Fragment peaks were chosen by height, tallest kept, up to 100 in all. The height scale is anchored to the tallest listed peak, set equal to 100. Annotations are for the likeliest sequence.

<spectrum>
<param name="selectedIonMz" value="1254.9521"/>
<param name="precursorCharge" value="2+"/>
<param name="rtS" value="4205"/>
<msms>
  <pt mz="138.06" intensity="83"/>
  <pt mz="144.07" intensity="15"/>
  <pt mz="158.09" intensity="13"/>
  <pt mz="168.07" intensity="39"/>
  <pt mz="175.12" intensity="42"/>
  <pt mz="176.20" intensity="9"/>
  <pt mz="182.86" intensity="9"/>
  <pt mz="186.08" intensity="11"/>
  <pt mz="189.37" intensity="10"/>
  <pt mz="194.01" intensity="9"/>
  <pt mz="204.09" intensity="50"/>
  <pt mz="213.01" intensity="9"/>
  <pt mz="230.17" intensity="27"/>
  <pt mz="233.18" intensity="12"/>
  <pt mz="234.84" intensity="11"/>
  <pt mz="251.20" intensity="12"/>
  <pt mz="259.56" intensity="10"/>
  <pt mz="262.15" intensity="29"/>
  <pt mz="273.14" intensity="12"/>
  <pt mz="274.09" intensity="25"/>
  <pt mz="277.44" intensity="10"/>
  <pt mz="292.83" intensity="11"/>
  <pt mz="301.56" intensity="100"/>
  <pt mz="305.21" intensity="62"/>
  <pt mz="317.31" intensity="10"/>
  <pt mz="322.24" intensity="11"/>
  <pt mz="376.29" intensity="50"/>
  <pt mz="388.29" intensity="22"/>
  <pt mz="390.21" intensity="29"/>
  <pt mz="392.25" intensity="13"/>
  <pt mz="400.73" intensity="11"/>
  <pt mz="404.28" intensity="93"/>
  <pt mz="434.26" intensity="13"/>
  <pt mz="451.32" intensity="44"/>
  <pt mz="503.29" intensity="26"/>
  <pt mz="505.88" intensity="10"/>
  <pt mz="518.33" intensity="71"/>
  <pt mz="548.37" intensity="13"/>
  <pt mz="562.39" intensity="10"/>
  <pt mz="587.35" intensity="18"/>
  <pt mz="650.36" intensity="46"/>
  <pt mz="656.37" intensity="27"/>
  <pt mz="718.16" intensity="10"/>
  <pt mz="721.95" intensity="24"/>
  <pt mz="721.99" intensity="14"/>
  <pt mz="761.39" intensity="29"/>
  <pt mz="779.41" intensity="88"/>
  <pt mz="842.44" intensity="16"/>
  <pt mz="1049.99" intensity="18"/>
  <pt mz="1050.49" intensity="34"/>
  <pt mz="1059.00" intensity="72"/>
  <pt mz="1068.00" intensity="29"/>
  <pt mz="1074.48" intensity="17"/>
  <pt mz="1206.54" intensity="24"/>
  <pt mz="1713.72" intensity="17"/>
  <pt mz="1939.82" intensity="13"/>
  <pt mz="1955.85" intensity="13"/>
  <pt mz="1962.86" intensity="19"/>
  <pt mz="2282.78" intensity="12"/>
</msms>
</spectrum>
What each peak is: y1+ (175.12); y2+ (262.15); y3+ (390.21); y4+ (503.29); y5+ (650.36); y6+ (779.41); b1+ (404.28); b2+ (518.33); y1-NH3+ (158.09); y6-H2O+ (761.39); y11-H3PO4+ (1206.54); b3-H3PO4+ (587.35); a1+ (376.29); tag ion (305.21)
Plausible peptides: {"(+304.21)-VNS(+79.97)S(+79.97)GES(+79.97)GGES(+79.97)DEFLQSR": "98%"}
Modifications: a TMTpro tag on the N-terminus, phosphorylation on S3, phosphorylation on S4, phosphorylation on S7 and phosphorylation on S11
Chemical formula: C83[13C]7H146N24[15N]2O49P4
Monoisotopic mass: 2507.8858 Da
Cleavages seen: 8 of 17
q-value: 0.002
Species: Mus musculus
Measured neutral mass: 2507.890 Da
Stretches of unproven order: S3-D12

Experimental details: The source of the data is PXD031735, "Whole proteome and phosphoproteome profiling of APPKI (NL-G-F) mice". Sample from Mus musculus. Sample conditions: material: brain. Enzyme used for proteolysis: trypsin. The instrument was Q Exactive HF, and the fragmentation method was HCD.